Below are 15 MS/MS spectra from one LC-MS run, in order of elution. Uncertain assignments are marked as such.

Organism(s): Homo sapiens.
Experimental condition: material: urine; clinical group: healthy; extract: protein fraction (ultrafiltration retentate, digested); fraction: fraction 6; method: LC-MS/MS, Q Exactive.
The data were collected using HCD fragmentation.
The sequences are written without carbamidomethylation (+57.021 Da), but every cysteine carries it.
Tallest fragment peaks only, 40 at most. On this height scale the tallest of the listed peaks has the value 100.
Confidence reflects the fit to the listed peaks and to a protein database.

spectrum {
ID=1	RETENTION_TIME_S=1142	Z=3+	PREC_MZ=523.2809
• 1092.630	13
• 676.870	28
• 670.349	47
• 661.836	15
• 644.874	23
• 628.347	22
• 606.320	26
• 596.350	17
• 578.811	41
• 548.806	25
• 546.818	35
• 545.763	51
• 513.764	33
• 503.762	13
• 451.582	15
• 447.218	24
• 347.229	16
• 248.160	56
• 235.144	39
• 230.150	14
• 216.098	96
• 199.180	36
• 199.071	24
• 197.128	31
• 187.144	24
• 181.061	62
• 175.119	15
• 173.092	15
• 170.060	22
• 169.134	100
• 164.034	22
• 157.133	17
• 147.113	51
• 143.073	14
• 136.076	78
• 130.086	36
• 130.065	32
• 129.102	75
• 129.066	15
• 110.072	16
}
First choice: SQPVGGQAHM(+15.99)VLVTK
Conf.: 90%
Ion assignments:
m/z 147.11: y1
m/z 248.16: y2
m/z 347.23: y3
m/z 578.81: y11^2
m/z 628.35: y12^2
m/z 676.87: y13^2
m/z 451.58: y13^3
m/z 216.10: b2
m/z 129.10: y1-18
m/z 130.09: y1-17
m/z 230.15: y2-18
m/z 596.35: y12-64^2
m/z 644.87: y13-64^2
m/z 199.07: b2-17
m/z 545.76: b11-18^2
m/z 110.07: immonium H

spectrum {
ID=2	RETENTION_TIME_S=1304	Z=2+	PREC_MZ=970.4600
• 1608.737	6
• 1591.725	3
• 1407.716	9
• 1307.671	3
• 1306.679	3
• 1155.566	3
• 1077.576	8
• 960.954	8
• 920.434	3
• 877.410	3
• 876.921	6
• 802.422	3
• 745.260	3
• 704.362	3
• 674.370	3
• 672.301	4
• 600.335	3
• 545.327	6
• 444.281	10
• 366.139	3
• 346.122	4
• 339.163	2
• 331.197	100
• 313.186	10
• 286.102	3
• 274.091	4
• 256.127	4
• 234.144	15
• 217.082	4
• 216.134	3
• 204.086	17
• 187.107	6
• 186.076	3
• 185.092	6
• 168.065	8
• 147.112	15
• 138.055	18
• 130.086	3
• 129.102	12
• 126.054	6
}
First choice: VSSEETNDFKQETLPSK with an M+1 precursor
Conf.: 90%
Ion assignments:
m/z 147.11: y1
m/z 234.14: y2
m/z 331.20: y3
m/z 444.28: y4
m/z 545.33: y5
m/z 674.37: y6
m/z 802.42: y7
m/z 1077.58: y9
m/z 1306.68: y11
m/z 1407.72: y12
m/z 704.36: y12^2
m/z 876.92: y15^2
m/z 920.43: y16^2
m/z 187.11: b2
m/z 1608.74: b14
m/z 129.10: y1-18
m/z 130.09: y1-17
m/z 216.13: y2-18
m/z 313.19: y3-18
m/z 256.13: b3-18
m/z 1591.73: b14-17
m/z 960.95: p-18^2
m/z 185.09: int. PS
m/z 217.08: int. SE
m/z 346.12: int. SEE

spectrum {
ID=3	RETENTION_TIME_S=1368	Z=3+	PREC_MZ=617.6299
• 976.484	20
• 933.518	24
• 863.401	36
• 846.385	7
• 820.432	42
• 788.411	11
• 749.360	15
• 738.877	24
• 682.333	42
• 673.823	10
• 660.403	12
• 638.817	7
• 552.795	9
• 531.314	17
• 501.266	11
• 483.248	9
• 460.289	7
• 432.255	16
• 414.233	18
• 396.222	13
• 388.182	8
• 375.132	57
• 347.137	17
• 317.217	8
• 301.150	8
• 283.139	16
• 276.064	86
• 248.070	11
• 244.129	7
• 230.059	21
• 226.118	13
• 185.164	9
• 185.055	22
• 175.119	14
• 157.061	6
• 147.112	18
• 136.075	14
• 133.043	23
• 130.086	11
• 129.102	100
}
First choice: CDVISGDKINGNCTGIK
Conf.: 99%
Ion assignments:
m/z 147.11: y1
m/z 317.22: y3
m/z 749.36: y7
m/z 863.40: y8
m/z 976.48: y9
m/z 552.80: y10^2
m/z 638.82: y12^2
m/z 682.33: y13^2
m/z 738.88: y14^2
m/z 788.41: y15^2
m/z 276.06: b2
m/z 375.13: b3
m/z 129.10: y1-18
m/z 130.09: y1-17
m/z 673.82: y13-17^2
m/z 133.04: a1
m/z 248.07: a2
m/z 347.14: a3
m/z 244.13: int. DK
m/z 301.15: int. GDK
m/z 388.18: int. SGDK
m/z 414.23: int. GDKI

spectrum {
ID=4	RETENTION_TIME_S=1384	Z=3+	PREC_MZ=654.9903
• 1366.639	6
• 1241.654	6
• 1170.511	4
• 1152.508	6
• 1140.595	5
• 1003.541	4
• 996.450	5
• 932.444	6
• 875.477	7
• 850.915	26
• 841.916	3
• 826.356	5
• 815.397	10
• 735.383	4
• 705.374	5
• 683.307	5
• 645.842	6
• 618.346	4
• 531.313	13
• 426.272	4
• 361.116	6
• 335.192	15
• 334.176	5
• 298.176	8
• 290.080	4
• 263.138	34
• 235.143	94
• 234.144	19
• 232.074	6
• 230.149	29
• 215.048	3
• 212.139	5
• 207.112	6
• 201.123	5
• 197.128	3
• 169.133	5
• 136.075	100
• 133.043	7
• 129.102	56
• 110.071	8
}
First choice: VYACEVTHQGLSSPVTKS
Conf.: 99%
Ion assignments:
m/z 234.14: y2
m/z 335.19: y3
m/z 531.31: y5
m/z 618.35: y6
m/z 705.37: y7
m/z 875.48: y9
m/z 1003.54: y10
m/z 1140.60: y11
m/z 1241.65: y12
m/z 735.38: y14^2
m/z 815.40: y15^2
m/z 850.92: y16^2
m/z 932.44: y17^2
m/z 263.14: b2
m/z 334.18: b3
m/z 841.92: y16-18^2
m/z 235.14: a2
m/z 169.13: int. PV-28
m/z 197.13: int. PV
m/z 201.12: int. VT
m/z 212.14: int. TK-18
m/z 230.15: int. TK
m/z 232.07: int. AC
m/z 290.08: int. CE
m/z 298.18: int. PVT
m/z 361.12: int. ACE
m/z 426.27: int. PVTK
m/z 110.07: immonium H
m/z 133.04: immonium C(cam)
m/z 136.08: immonium Y

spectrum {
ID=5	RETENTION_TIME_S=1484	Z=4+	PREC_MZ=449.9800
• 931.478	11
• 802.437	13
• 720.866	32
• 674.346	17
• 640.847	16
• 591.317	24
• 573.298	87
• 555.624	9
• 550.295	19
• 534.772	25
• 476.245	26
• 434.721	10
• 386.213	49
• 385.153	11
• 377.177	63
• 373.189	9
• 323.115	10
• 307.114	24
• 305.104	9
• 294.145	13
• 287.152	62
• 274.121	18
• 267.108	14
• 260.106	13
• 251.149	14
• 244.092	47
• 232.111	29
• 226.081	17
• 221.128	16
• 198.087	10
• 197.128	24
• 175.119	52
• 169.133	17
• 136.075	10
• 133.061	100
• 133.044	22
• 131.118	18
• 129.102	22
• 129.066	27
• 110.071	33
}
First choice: N(+0.98)QLCVLHEKTPVSDR
Conf.: 70%
Also possible: NQ(+0.98)LCVLHEKTPVSDR (30%)
Same sequence; the site is what is uncertain.
Ion assignments, taking the likeliest candidate:
m/z 175.12: y1
m/z 377.18: y3
m/z 476.25: y4
m/z 573.30: y5
m/z 287.15: y5^2
m/z 674.35: y6
m/z 802.44: y7
m/z 931.48: y8
m/z 534.77: y9^2
m/z 591.32: y10^2
m/z 640.85: y11^2
m/z 720.87: y12^2
m/z 244.09: b2
m/z 226.08: b2-18
m/z 169.13: int. PV-28
m/z 197.13: int. PV
m/z 232.11: int. CV-28
m/z 251.15: int. LH
m/z 260.11: int. CV
m/z 267.11: int. HE
m/z 274.12: int. LC
m/z 373.19: int. LCV
m/z 110.07: immonium H
m/z 133.04: immonium C(cam)

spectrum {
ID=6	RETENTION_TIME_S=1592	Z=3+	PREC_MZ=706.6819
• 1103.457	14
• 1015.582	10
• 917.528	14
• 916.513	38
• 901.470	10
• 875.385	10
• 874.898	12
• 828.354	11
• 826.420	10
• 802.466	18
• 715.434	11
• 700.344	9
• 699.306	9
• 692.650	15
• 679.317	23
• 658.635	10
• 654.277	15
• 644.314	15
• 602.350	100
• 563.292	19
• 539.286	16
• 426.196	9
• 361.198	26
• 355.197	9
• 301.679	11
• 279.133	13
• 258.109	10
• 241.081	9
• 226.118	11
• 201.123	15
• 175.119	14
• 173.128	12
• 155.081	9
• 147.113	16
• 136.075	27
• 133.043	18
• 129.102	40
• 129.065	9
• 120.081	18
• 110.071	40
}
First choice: EAKDICEEQVNSLPGSITK
Conf.: 90%
Ion assignments:
m/z 147.11: y1
m/z 602.35: y6
m/z 301.68: y6^2
m/z 715.43: y7
m/z 802.47: y8
m/z 916.51: y9
m/z 1015.58: y10
m/z 1103.46: b9
m/z 129.10: y1-18
m/z 426.20: b4-18
m/z 539.29: b5-18
m/z 699.31: b6-18
m/z 828.35: b7-18
m/z 355.20: int. SLPG
m/z 133.04: immonium C(cam)

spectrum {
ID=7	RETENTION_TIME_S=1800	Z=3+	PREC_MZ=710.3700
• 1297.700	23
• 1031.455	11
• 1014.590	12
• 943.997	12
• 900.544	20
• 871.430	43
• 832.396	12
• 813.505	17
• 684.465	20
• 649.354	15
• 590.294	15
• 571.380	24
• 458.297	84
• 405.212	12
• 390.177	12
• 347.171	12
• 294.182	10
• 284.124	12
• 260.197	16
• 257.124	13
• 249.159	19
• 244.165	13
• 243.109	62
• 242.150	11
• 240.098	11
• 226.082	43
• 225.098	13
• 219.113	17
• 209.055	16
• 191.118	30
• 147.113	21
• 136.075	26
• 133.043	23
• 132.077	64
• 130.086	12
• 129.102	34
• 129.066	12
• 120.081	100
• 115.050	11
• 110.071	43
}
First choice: NQFGKQEPGENSEILPTLK
Conf.: 99%
Ion assignments:
m/z 147.11: y1
m/z 260.20: y2
m/z 458.30: y4
m/z 571.38: y5
m/z 684.47: y6
m/z 813.51: y7
m/z 900.54: y8
m/z 1014.59: y9
m/z 1297.70: y12
m/z 649.35: y12^2
m/z 944.00: y17^2
m/z 243.11: b2
m/z 390.18: b3
m/z 832.40: b7
m/z 129.10: y1-18
m/z 130.09: y1-17
m/z 225.10: b2-18
m/z 226.08: b2-17
m/z 284.12: int. EPG
m/z 120.08: immonium F

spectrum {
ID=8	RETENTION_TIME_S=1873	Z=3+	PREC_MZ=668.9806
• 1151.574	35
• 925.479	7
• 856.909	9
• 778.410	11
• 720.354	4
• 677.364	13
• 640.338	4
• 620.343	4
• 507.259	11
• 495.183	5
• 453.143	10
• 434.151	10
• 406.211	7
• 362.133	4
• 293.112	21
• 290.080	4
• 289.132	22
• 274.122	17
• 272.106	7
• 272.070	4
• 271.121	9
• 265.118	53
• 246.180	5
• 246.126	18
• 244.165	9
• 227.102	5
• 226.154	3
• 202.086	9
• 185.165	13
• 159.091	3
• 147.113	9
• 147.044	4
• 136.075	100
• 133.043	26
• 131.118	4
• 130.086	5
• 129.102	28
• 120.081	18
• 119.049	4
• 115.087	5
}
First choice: YECLCKPEFTGLTCVK
Conf.: 99%
Ion assignments:
m/z 147.11: y1
m/z 246.18: y2
m/z 406.21: y3
m/z 507.26: y4
m/z 620.34: y5
m/z 677.36: y6
m/z 778.41: y7
m/z 925.48: y8
m/z 1151.57: y10
m/z 640.34: y11^2
m/z 720.35: y12^2
m/z 856.91: y14^2
m/z 293.11: b2
m/z 453.14: b3
m/z 129.10: y1-18
m/z 130.09: y1-17
m/z 265.12: a2
m/z 226.15: int. KP
m/z 227.10: int. PE
m/z 246.13: int. CL-28
m/z 272.07: int. EC-18
m/z 274.12: int. CL
m/z 289.13: int. CK
m/z 290.08: int. EC
m/z 434.15: int. CLC
m/z 120.08: immonium F
m/z 133.04: immonium C(cam)
m/z 136.08: immonium Y

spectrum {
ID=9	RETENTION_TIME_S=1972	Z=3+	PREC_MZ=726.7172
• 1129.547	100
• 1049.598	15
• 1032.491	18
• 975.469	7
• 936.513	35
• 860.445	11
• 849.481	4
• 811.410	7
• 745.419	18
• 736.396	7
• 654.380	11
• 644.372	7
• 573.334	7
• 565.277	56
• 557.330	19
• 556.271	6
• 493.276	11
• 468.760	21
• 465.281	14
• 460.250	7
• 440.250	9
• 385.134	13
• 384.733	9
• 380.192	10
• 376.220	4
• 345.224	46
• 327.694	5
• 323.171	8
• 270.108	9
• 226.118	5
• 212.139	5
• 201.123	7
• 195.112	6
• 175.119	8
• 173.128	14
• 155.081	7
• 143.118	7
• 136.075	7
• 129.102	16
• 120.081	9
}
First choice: SLKVEPPQGIPGDDTALN(+0.98)GIR
Conf.: 99%
Ion assignments:
m/z 175.12: y1
m/z 345.22: y3
m/z 460.25: y4
m/z 573.33: y5
m/z 644.37: y6
m/z 745.42: y7
m/z 860.45: y8
m/z 975.47: y9
m/z 1032.49: y10
m/z 1129.55: y11
m/z 565.28: y11^2
m/z 811.41: y16^2
m/z 201.12: b2
m/z 557.33: b5
m/z 654.38: b6
m/z 327.69: b6^2
m/z 376.22: b7^2
m/z 440.25: b8^2
m/z 936.51: b9
m/z 468.76: b9^2
m/z 1049.60: b10
m/z 556.27: y11-18^2
m/z 173.13: a2
m/z 155.08: int. PG
m/z 195.11: int. PP
m/z 226.12: int. PQ
m/z 270.11: int. PGD
m/z 323.17: int. PPQ
m/z 380.19: int. PPQG
m/z 385.13: int. PGDD
m/z 493.28: int. PPQGI

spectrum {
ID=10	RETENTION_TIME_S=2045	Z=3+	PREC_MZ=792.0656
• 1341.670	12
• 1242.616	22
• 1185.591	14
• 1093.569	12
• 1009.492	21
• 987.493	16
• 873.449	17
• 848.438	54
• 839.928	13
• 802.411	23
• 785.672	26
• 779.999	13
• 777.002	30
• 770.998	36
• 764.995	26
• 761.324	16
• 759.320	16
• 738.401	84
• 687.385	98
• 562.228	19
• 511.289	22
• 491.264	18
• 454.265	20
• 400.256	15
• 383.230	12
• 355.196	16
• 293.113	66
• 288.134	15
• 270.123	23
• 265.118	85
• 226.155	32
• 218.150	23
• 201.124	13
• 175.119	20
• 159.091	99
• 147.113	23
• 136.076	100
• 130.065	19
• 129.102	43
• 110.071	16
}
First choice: YEWTVPKEVGPTNADPVCLAK
Conf.: 99%
Ion assignments:
m/z 147.11: y1
m/z 218.15: y2
m/z 491.26: y4
m/z 687.39: y6
m/z 802.41: y7
m/z 873.45: y8
m/z 987.49: y9
m/z 1185.59: y11
m/z 1242.62: y12
m/z 1341.67: y13
m/z 848.44: y16^2
m/z 293.11: b2
m/z 129.10: y1-18
m/z 201.12: y2-17
m/z 839.93: y16-17^2
m/z 562.23: b4-18
m/z 265.12: a2
m/z 226.16: int. PK
m/z 270.12: int. WT-18
m/z 288.13: int. WT
m/z 355.20: int. PKE
m/z 454.27: int. VPKE
m/z 511.29: int. PKEVG
m/z 136.08: immonium Y
m/z 159.09: immonium W

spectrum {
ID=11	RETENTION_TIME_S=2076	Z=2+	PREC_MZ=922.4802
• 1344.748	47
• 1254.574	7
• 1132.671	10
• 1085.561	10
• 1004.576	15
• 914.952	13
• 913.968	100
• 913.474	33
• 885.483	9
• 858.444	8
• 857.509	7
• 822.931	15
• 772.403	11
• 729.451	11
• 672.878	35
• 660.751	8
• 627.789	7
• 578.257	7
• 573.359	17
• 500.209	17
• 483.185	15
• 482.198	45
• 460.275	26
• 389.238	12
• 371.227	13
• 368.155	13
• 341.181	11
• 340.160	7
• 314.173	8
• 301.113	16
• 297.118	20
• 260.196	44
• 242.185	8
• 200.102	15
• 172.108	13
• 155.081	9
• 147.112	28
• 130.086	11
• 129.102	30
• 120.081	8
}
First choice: QAGGADPDKFQGVIAELK
Conf.: 99%
Ion assignments:
m/z 147.11: y1
m/z 260.20: y2
m/z 389.24: y3
m/z 460.28: y4
m/z 573.36: y5
m/z 729.45: y7
m/z 857.51: y8
m/z 1004.58: y9
m/z 1132.67: y10
m/z 1344.75: y12
m/z 672.88: y12^2
m/z 822.93: y16^2
m/z 858.44: y17^2
m/z 200.10: b2
m/z 500.21: b6
m/z 129.10: y1-18
m/z 130.09: y1-17
m/z 242.19: y2-18
m/z 371.23: y3-18
m/z 297.12: b4-17
m/z 368.16: b5-17
m/z 482.20: b6-18
m/z 483.19: b6-17
m/z 578.26: b12-17^2
m/z 1254.57: b13-17
m/z 627.79: b13-17^2
m/z 172.11: a2
m/z 913.47: p-18^2
m/z 913.97: p-17^2
m/z 301.11: int. GGAD
m/z 314.17: int. IAE
m/z 341.18: int. PDK
m/z 120.08: immonium F

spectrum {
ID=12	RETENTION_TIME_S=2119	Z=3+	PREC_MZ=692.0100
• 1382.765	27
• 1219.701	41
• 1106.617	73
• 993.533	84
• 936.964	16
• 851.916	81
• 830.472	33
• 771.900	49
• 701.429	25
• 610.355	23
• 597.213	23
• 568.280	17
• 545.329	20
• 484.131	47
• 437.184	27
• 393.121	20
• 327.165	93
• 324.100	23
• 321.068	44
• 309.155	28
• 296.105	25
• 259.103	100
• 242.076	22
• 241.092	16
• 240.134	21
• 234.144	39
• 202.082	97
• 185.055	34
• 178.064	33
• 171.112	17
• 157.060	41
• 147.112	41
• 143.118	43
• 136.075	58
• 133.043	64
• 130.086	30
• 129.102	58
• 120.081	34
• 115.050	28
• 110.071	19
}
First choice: SNGLCCYLLYERPTLSK
Conf.: 99%
Ion assignments:
m/z 147.11: y1
m/z 234.14: y2
m/z 545.33: y5
m/z 701.43: y6
m/z 830.47: y7
m/z 993.53: y8
m/z 1106.62: y9
m/z 1219.70: y10
m/z 610.36: y10^2
m/z 1382.77: y11
m/z 771.90: y12^2
m/z 851.92: y13^2
m/z 936.96: y15^2
m/z 202.08: b2
m/z 259.10: b3
m/z 129.10: y1-18
m/z 130.09: y1-17
m/z 185.06: b2-17
m/z 241.09: b3-18
m/z 242.08: b3-17
m/z 143.12: int. GL-28
m/z 171.11: int. GL
m/z 296.11: int. CY-28
m/z 321.07: int. CC
m/z 324.10: int. CY
m/z 437.18: int. CYL
m/z 484.13: int. CCY
m/z 597.21: int. LCCY
m/z 133.04: immonium C(cam)
m/z 136.08: immonium Y

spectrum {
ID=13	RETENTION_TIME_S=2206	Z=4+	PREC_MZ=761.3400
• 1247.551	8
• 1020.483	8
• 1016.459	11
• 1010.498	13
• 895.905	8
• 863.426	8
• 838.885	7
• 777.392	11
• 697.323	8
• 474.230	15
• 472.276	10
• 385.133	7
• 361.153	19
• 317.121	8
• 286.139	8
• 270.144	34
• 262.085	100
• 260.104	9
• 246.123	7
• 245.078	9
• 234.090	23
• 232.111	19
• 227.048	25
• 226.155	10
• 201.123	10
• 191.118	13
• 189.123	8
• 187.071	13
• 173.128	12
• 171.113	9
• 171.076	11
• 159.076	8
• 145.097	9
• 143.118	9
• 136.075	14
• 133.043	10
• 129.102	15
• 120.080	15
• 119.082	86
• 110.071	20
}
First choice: TCVADESAEN(+0.98)CDKSLHTLFGDKLCTVA
Conf.: 55%
Also possible: TCVADESAENCDKSLHTLFGDKLCTVA with an M+1 precursor (5%)
The 1 Da shift has two readings: isotope or deamidation.
Ion assignments, taking the likeliest candidate:
m/z 189.12: y2
m/z 863.43: y8
m/z 1010.50: y9
m/z 262.09: b2
m/z 361.15: b3
m/z 171.11: y2-18
m/z 234.09: a2
m/z 286.14: int. VAD
m/z 110.07: immonium H
m/z 120.08: immonium F
m/z 133.04: immonium C(cam)

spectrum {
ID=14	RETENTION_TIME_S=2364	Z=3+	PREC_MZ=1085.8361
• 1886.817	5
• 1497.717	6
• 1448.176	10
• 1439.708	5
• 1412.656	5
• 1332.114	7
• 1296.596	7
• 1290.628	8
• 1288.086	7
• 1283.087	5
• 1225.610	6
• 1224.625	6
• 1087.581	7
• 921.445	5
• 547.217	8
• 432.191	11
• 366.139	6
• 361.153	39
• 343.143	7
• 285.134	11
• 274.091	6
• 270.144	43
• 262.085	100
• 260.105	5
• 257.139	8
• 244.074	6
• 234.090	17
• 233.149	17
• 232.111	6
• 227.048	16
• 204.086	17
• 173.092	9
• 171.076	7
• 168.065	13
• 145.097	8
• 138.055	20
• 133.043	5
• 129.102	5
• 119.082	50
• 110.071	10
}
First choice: TCVADESAENCDKSLHTLFGDKLCTVATL
Conf.: 90%
Ion assignments:
m/z 233.15: y2
m/z 1224.63: y11
m/z 1290.63: y23^2
m/z 1412.66: y25^2
m/z 1448.18: y26^2
m/z 1497.72: y27^2
m/z 262.09: b2
m/z 361.15: b3
m/z 432.19: b4
m/z 547.22: b5
m/z 1296.60: b23^2
m/z 244.07: b2-18
m/z 343.14: b3-18
m/z 234.09: a2
m/z 145.10: int. AT-28
m/z 173.09: int. AT
m/z 232.11: int. CV-28
m/z 260.11: int. CV
m/z 110.07: immonium H
m/z 133.04: immonium C(cam)

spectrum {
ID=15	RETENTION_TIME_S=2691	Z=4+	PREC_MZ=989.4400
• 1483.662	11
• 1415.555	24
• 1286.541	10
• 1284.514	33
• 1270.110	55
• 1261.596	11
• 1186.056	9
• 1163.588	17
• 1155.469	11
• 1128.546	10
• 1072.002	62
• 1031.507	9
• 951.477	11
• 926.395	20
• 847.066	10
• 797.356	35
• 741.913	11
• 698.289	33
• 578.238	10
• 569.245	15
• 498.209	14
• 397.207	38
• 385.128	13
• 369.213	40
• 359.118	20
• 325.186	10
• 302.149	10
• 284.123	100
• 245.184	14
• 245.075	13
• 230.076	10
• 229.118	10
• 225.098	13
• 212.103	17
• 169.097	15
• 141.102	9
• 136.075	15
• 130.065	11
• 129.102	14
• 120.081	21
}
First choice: SHCIAEVENDEMPADLPSLAADFVESKDVCKNYAE with an M+1 precursor
Conf.: 90%
Ion assignments:
m/z 1072.00: y19^2
m/z 1128.55: y20^2
m/z 1186.06: y21^2
m/z 1270.11: y23^2
m/z 847.07: y23^3
m/z 225.10: b2
m/z 385.13: b3
m/z 498.21: b4
m/z 569.25: b5
m/z 698.29: b6
m/z 797.36: b7
m/z 926.40: b8
m/z 1155.47: b10
m/z 578.24: b10^2
m/z 1284.51: b11
m/z 1415.56: b12
m/z 1261.60: y23-17^2
m/z 141.10: int. PA-28
m/z 169.10: int. PA
m/z 229.12: int. EV
m/z 230.08: int. ND
m/z 245.08: int. DE
m/z 284.12: int. PAD
m/z 359.12: int. END
m/z 369.21: int. PSLA
m/z 397.21: int. PADL
m/z 120.08: immonium F
m/z 136.08: immonium Y